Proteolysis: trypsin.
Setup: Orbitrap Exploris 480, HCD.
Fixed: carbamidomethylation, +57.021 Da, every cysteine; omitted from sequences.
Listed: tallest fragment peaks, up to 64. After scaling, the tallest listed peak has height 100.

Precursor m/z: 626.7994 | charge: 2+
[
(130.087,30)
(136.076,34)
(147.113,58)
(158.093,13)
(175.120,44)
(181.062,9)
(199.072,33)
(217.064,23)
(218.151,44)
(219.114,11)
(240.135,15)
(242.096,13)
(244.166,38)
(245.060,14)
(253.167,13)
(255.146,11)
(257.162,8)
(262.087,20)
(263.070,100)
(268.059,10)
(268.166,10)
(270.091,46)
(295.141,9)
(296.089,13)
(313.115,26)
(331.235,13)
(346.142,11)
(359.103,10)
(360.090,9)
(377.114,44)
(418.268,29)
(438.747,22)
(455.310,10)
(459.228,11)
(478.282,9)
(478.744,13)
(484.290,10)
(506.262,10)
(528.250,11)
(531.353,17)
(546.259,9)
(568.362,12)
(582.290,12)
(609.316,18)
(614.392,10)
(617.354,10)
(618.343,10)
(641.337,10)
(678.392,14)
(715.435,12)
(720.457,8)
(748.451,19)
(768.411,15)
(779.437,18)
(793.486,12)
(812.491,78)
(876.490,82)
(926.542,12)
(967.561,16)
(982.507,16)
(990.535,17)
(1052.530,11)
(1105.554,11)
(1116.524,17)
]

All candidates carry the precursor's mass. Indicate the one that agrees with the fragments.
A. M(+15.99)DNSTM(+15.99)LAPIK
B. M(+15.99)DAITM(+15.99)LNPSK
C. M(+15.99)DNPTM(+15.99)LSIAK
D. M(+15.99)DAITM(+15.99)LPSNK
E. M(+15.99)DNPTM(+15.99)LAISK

M(+15.99)DNPTM(+15.99)LSIAK, candidate C. Ion types: b and y; matched: 7 for A, 4 for B, 13 for C, 4 for D and 11 for E.

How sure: very strong, 99%
Annotated peaks:
147.11,y1
218.15,y2
331.24,y3
418.27,y4
531.35,y5
678.39,y6
779.44,y7
876.49,y8
438.75,y8^2+
990.54,y9
1105.55,y10
263.07,b2
377.11,b3
130.09,y1-NH3
614.39,y6-CH4SO
715.44,y7-CH4SO
812.49,y8-CH4SO
199.07,b2-CH4SO
245.06,b2-H2O
313.12,b3-CH4SO
359.10,b3-H2O
360.09,b3-NH3
346.14,int. PTM(+15.99)
459.23,int. PTM(+15.99)L
546.26,int. PTM(+15.99)LS